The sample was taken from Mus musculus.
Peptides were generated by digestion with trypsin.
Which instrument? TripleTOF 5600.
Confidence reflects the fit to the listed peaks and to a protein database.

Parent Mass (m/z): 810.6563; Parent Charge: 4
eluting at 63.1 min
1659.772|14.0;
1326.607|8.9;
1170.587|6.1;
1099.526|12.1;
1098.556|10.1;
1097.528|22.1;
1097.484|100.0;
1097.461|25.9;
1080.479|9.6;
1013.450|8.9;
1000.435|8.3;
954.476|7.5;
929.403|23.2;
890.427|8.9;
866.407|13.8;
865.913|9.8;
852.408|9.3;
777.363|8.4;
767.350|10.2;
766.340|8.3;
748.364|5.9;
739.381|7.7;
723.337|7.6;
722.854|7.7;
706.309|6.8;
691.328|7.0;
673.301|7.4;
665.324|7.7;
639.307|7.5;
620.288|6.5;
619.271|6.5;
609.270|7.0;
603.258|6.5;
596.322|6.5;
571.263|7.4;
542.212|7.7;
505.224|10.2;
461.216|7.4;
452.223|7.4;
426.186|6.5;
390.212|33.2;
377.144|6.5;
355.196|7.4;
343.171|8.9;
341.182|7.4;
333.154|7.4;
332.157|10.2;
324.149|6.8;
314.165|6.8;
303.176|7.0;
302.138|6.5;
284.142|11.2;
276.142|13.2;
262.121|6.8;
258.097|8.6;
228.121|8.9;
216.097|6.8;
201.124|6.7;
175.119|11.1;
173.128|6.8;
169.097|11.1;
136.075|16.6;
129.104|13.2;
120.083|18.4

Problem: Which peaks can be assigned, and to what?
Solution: y9 1097.484 | y3 390.212 | y7 929.403 | immonium F 120.083 | immonium Y 136.075 | b15 1659.772 | b2 276.142 | int. PA 169.097 | y1 175.119 | int. PAY 332.157 | b16 2+ 865.913 | y9-NH3 1080.479 | y6 766.340 | y8 1000.435 | b13 2+ 722.854 | b3-CH4SO 341.182 | int. HNVT 452.223 | b12 2+ 673.301 | y2 303.176 | int. VT-CO 173.128 | int. TN 216.097 | b6 706.309 | int. VT 201.124 | int. FND 377.144 | y5 619.271

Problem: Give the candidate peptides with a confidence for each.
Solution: {"M[Oxidation]KETAEAFLGHNVTNAVITVPAYFNDSQR": "very strong"}

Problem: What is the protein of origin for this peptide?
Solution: Heat shock 70 kDa protein 1-like (Hspa1l, P16627), residues 129 to 157 (shared; other genes: 2).

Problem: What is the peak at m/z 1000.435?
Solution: That's y8 at m/z 1000.435, in other words the last 8 residues (AYFNDSQR), charge 1+.

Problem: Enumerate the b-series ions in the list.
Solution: b2, b6, b12, b13, b15 and b16.